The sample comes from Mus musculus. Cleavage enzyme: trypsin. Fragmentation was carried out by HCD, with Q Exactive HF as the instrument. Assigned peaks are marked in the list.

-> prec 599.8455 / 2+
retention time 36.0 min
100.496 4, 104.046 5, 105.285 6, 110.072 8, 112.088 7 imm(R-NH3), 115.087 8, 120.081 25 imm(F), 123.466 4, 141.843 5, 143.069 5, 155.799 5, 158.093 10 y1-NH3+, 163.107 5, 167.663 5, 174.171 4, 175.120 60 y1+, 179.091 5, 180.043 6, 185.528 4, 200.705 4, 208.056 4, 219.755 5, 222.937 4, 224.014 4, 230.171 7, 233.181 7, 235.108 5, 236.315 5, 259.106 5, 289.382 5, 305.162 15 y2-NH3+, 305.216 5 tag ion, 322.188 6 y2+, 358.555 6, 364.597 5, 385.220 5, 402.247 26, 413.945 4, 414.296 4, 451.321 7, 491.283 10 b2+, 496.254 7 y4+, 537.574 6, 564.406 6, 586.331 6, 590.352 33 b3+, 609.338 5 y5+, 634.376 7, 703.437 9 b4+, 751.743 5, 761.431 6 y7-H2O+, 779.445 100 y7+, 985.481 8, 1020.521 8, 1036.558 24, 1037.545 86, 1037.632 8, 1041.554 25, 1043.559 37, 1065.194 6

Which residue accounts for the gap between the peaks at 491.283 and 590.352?
Measured gap 99.069 versus residue mass 99.068: a match to valine (V).

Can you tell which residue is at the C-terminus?
Arginine (R)

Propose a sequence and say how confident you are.
(tmtpro)-DAVLSSFR (high)